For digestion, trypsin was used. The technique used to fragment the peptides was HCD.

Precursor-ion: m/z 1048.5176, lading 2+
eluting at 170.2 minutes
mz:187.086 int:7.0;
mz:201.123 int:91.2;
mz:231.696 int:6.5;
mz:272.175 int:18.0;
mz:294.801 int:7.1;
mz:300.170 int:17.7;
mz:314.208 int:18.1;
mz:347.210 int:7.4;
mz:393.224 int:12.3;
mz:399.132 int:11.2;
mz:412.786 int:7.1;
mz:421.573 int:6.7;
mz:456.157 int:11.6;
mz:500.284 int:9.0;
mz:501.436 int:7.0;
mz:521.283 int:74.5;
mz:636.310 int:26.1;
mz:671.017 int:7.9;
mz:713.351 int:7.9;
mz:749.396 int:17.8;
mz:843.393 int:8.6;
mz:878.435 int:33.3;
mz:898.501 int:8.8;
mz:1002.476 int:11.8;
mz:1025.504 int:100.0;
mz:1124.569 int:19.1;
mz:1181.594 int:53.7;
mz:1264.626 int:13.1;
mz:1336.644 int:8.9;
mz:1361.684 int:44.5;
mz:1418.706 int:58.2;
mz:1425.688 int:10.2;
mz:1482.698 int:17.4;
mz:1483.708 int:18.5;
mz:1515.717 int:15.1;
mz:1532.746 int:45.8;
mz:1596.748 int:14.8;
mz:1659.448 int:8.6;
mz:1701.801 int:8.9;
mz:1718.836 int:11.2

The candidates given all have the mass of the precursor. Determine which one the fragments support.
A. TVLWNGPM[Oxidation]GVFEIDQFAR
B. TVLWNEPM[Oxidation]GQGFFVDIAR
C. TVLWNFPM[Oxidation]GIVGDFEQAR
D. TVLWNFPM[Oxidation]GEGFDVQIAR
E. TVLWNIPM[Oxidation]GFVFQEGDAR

Candidate A. b and y ions with a match: 15 for A, 5 for B, 5 for C, 5 for D and 5 for E.

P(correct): 0.99
Explained peaks: 1025.504 (y8); 201.123 (b2); 521.283 (y4); 1418.706 (y13-CH4SO); 1181.594 (y10); 1532.746 (y14-CH4SO); 1361.684 (y12-CH4SO); 878.435 (y7); 636.310 (y5); 1124.569 (y9); 1483.708 (y13 13C); 314.208 (b3); 272.175 (LW-CO internal); 749.396 (y6); 300.170 (LW internal); 1482.698 (y13); 1596.748 (y14); 1264.626 (y11-CH4SO); 393.224 (y3); 1718.836 (y15-CH4SO); 1425.688 (y12); 500.284 (b4); 713.351 (y12^2+)